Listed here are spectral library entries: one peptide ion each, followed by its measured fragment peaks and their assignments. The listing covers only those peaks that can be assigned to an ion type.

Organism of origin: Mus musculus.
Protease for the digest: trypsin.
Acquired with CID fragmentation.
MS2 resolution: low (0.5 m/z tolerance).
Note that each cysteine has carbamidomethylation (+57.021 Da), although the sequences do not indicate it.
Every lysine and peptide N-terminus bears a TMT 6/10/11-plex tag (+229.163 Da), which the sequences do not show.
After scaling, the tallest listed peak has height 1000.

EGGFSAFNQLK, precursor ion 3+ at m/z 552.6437
picco 640.80 int. 1000 "b10²⁺"
picco 376.26 int. 719 "y1"
picco 584.26 int. 547 "b9²⁺"
picco 546.85 int. 462 "parent-H2O³⁺"
picco 489.19 int. 296 "y2"
picco 632.28 int. 183 "b10-H2O²⁺ or b10-NH3²⁺"
picco 463.20 int. 137 "b7²⁺"
picco 778.17 int. 132 "b6"
picco 925.37 int. 123 "b7"
picco 366.25 int. 84 "y4²⁺"
picco 377.28 int. 81 "y1 M+1"
picco 490.20 int. 80 "y2 M+1"
picco 620.29 int. 43 "b4"
picco 707.09 int. 36 "b5"
picco 779.22 int. 23 "b6 M+1"
P(correct): 99%

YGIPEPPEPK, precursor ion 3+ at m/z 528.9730
picco 398.73 int. 1000 "y5²⁺"
picco 789.25 int. 414 "b5"
picco 511.54 int. 133 "y7²⁺"
picco 473.19 int. 86 "y2"
picco 443.76 int. 76 "b6²⁺"
picco 556.77 int. 75 "b8²⁺"
picco 563.16 int. 69 "b3"
picco 790.33 int. 66 "b5 M+1"
picco 699.24 int. 63 "y4"
picco 522.84 int. 51 "parent-H2O³⁺"
picco 237.17 int. 44 "y2²⁺"
picco 502.75 int. 37 "y7-H2O²⁺"
picco 376.19 int. 34 "y1"
picco 389.62 int. 20 "y5-H2O²⁺"
picco 474.20 int. 15 "y2 M+1"
P(correct): 99%

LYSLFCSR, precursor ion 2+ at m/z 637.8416
picco 628.82 int. 1000 "parent-H2O²⁺"
picco 932.16 int. 846 "y7"
picco 853.24 int. 403 "b5"
picco 343.15 int. 327 "b1"
picco 706.14 int. 286 "b4"
picco 768.98 int. 239 "y6"
picco 593.14 int. 231 "b3"
picco 681.93 int. 168 "y5"
picco 933.17 int. 163 "y7 M+1"
picco 315.19 int. 146 "a1"
picco 506.18 int. 145 "b2"
picco 1013.23 int. 145 "b6"
picco 1100.37 int. 142 "b7"
picco 569.14 int. 85 "y4"
picco 422.08 int. 72 "y3"
picco 376.20 int. 67 "y6-H2O²⁺"
picco 678.32 int. 63 "a4"
P(correct): 99%

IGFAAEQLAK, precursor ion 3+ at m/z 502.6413
picco 530.38 int. 1000 "b8²⁺"
picco 447.50 int. 732 "y2"
picco 565.81 int. 568 "b9²⁺"
picco 376.49 int. 333 "y1"
picco 473.90 int. 235 "b7²⁺"
picco 409.86 int. 186 "b6²⁺"
picco 946.45 int. 134 "b7"
picco 560.41 int. 122 "y3"
picco 689.15 int. 63 "b5"
picco 818.20 int. 35 "b6"
picco 336.12 int. 28 "b5-H2O²⁺"
picco 618.20 int. 26 "b4"
picco 690.17 int. 13 "b5 M+1"
P(correct): 99%

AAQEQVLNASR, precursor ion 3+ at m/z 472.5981
picco 428.76 int. 1000 "b6²⁺"
picco 560.13 int. 444 "y5"
picco 379.20 int. 356 "b5²⁺"
picco 447.06 int. 273 "y4"
picco 485.29 int. 210 "b7²⁺"
picco 466.55 int. 197 "parent-H2O³⁺"
picco 577.79 int. 193 "b9²⁺"
picco 659.19 int. 131 "y6"
picco 757.16 int. 116 "b5"
picco 561.10 int. 109 "y5 M+1"
picco 262.07 int. 63 "y2"
picco 660.32 int. 58 "y6 M+1"
picco 448.05 int. 56 "y4 M+1"
picco 500.13 int. 55 "b3"
picco 621.27 int. 53 "b10²⁺"
picco 333.12 int. 42 "y3"
picco 856.26 int. 42 "b6"
picco 758.18 int. 40 "b5 M+1"
picco 629.11 int. 38 "b4"
picco 458.56 int. 34 "y8²⁺"
P(correct): 99%